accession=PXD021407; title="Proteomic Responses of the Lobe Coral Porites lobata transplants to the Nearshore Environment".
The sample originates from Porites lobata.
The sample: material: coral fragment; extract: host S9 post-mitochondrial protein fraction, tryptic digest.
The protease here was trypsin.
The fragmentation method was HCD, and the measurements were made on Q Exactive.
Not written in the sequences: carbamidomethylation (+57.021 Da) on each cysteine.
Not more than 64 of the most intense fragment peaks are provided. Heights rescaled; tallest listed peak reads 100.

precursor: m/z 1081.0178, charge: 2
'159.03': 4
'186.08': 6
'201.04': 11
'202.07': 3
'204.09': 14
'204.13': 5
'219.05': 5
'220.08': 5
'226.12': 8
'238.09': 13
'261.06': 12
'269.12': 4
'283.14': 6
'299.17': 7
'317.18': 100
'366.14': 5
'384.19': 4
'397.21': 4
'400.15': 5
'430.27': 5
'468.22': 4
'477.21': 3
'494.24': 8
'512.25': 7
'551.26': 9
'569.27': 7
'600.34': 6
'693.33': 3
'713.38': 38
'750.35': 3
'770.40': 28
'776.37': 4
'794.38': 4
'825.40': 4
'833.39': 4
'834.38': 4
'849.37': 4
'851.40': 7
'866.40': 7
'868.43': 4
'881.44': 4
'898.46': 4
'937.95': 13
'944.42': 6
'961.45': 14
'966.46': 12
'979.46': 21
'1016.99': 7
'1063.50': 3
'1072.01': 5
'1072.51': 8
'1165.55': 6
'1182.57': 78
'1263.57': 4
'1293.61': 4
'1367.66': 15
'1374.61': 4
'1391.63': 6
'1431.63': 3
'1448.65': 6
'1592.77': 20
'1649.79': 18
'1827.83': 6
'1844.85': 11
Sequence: GATGPQGPQGQP(ox)GNQGP(ox)P(ox)GLP(ox)GK [leaning, 70%]; alternatively none of these [doubtful, 30%]
Fragment annotation:
204.13: y2
226.12: int PQ
269.12: b4-H2O
283.14: int GPQ
299.17: y3-H2O
317.18: y3
384.19: b5
397.21: int P(ox)P(ox)GL
430.27: y4
494.24: b6-H2O
512.25: b6
551.26: b7-H2O
569.27: b7
600.34: y6
713.38: y7
770.40: y8
776.37: b9-H2O
794.38: b9
825.40: y17^2+
833.39: b10-H2O
834.38: b10-NH3
851.40: b10
881.44: y9-NH3
898.46: y9
937.95: y19^2+
961.45: b11-H2O
966.46: y20^2+
979.46: b11
1016.99: y21^2+
1072.01: precursor-H2O^2+
1072.51: precursor-NH3^2+
1165.55: y12-NH3
1182.57: y12
1263.57: b14
1293.61: y13-NH3
1367.66: y14
1374.61: b15-NH3
1391.63: b15
1431.63: b16-NH3
1448.65: b16
1592.77: y16
1649.79: y17
1827.83: b20-NH3
1844.85: b20